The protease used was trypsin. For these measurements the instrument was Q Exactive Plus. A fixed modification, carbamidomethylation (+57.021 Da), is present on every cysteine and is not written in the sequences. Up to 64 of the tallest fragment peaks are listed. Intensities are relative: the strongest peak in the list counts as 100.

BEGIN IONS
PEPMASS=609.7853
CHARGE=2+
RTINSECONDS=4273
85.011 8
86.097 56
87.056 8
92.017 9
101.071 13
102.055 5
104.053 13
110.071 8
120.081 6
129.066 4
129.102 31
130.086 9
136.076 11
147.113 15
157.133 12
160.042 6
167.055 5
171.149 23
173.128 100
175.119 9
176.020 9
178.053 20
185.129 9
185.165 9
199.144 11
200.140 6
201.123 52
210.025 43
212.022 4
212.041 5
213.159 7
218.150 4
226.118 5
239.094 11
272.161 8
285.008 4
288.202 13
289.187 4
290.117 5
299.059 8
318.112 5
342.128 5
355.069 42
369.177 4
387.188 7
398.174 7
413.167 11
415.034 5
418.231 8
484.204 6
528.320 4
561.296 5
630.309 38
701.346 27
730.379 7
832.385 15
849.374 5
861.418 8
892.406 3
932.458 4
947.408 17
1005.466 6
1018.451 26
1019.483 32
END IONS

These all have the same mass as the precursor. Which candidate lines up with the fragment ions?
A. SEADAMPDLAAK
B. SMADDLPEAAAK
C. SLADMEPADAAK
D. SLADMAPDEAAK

Option D, SLADMAPDEAAK. Ion matches (b and y): 3 for A, 4 for B, 10 for C and 12 for D.

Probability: 99%
What each peak is: {"173.13": "a2", "86.10": "imm(L/I)", "201.12": "b2", "630.31": "y6", "129.10": "y1-H2O", "701.35": "y7", "1018.45": "y10", "947.41": "y9", "832.39": "y8", "147.11": "y1", "104.05": "imm(M)", "157.13": "int LA-CO", "413.17": "int APDE", "185.13": "int LA", "130.09": "y1-NH3", "272.16": "b3", "418.23": "y4", "387.19": "b4", "484.20": "int PDEAA", "200.14": "y2-H2O", "342.13": "int PDE", "318.11": "int ADM", "102.06": "imm(E)", "289.19": "y3", "369.18": "b4-H2O", "218.15": "y2"}